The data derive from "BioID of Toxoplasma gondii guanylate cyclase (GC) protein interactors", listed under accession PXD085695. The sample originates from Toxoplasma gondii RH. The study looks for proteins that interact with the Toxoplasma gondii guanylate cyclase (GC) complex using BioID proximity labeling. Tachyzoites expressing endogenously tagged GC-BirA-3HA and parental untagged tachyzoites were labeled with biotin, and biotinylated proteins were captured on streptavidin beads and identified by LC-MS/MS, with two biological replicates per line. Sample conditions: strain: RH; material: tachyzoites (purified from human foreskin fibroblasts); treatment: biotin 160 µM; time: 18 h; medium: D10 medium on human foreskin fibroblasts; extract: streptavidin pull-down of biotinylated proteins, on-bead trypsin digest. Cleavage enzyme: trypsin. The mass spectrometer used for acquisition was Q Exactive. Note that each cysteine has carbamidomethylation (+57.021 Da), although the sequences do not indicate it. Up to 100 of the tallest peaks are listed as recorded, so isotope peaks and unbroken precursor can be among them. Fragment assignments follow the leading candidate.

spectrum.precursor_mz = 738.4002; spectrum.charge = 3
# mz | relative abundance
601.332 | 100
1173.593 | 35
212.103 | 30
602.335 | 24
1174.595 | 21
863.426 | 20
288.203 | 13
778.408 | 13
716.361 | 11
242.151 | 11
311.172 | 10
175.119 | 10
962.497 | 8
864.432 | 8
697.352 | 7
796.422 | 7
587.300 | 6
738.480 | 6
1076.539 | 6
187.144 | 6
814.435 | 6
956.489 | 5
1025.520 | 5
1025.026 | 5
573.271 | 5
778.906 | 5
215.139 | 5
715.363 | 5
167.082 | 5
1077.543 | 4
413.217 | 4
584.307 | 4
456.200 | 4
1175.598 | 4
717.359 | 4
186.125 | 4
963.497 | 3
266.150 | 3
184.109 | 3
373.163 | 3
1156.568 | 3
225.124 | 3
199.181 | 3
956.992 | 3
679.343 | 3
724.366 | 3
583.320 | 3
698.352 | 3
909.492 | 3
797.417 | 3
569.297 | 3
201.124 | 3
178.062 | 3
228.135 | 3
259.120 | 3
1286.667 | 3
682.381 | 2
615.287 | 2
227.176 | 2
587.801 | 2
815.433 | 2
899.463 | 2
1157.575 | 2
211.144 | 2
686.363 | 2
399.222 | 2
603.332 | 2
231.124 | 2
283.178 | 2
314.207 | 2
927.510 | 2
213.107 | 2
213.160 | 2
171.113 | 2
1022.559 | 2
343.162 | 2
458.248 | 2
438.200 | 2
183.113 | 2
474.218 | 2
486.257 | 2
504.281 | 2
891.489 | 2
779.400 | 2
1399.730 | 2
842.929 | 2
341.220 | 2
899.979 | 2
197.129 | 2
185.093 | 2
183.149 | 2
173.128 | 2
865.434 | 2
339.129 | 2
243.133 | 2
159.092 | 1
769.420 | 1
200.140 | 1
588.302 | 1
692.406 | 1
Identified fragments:
mz,ion
175.119,y1 +R
288.203,y2 +L
504.281,y4 +SE
601.332,y5 +P
716.361,y6 +D
863.426,y7 +F
962.497,y8 +V
1076.539,y9 +N
1173.593,y10 +P
587.300,y10^2
1286.667,y11 +L
242.151,b2 +LQ
341.220,b3 +V
715.363,b7
814.435,b8 +V
927.510,b9 +L
583.320,y5-H2O
584.307,y5-NH3
1156.568,y10-NH3
225.124,b2-NH3
697.352,b7-H2O
796.422,b8-H2O
167.082,internal PS-H2O
173.128,internal TV-CO
183.113,internal TV-H2O
183.149,internal LP-CO
184.109,internal PN-CO
185.093,internal PS
199.181,internal LL-CO
200.140,internal QV-CO
201.124,internal TV
211.144,internal LP
212.103,internal PN
213.160,internal VL
215.139,internal EL-CO
227.176,internal LL
228.135,internal QV
243.133,internal EL
311.172,internal PNV
314.207,internal TVL
343.162,internal QVD
573.271,internal PNVFD
213.107,internal PN isotope
587.801,y10^2 isotope
588.302,y10^2 2nd isotope
602.335,y5 isotope
698.352,b7-H2O isotope
717.359,y6 isotope
815.433,b8 isotope
864.432,y7 isotope
865.434,y7 2nd isotope
963.497,y8 isotope
1077.543,y9 isotope
1157.575,y10-NH3 isotope
1174.595,y10 isotope
1175.598,y10 2nd isotope
Proposed sequence: LQVDGTTVLLPNVFDPSELR (99%)
Modifications: none
Elemental formula: C99H161N25O32
Theoretical neutral mass: 2212.1739 Da
Bonds covered: 14 of 19
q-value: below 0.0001
Neutral mass: 2212.179 Da